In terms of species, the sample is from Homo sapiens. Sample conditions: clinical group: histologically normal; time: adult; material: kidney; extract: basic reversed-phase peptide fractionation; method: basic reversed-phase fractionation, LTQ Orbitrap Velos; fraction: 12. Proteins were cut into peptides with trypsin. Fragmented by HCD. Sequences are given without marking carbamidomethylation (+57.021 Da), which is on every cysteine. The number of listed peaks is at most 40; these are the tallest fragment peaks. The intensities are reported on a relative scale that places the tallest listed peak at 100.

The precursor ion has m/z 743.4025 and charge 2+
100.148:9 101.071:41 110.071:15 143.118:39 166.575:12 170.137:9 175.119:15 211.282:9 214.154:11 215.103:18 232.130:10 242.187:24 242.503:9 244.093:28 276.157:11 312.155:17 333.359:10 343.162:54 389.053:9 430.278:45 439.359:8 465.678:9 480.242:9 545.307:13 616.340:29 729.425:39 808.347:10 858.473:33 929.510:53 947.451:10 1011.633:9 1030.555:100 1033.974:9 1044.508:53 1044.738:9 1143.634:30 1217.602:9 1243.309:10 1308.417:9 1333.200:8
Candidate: VDQLTAQ(+0.98)LADLAAR (99%)
Calculated monoisotopic mass: 1484.7835 Da; Bonds covered: 10 of 13; Protein match: Vinculin (VCL, P18206); Protein's organism: Homo sapiens
Annotation:
100.148 9 n/a
101.071 41 imm Q
110.071 15 n/a
143.118 39 n/a
166.575 12 n/a
170.137 9 n/a
175.119 15 y1
211.282 9 n/a
214.154 11 n/a
215.103 18 b2
232.130 10 n/a
242.187 24 n/a
242.503 9 n/a
244.093 28 int. DQ
276.157 11 n/a
312.155 17 n/a
333.359 10 n/a
343.162 54 b3
389.053 9 n/a
430.278 45 y4
439.359 8 n/a
465.678 9 n/a
480.242 9 n/a
545.307 13 y5
616.340 29 y6
729.425 39 y7
808.347 10 n/a
858.473 33 y8
929.510 53 y9
947.451 10 n/a
1011.633 9 n/a
1030.555 100 y10
1033.974 9 n/a
1044.508 53 n/a
1044.738 9 n/a
1143.634 30 y11
1217.602 9 n/a
1243.309 10 n/a
1308.417 9 n/a
1333.200 8 n/a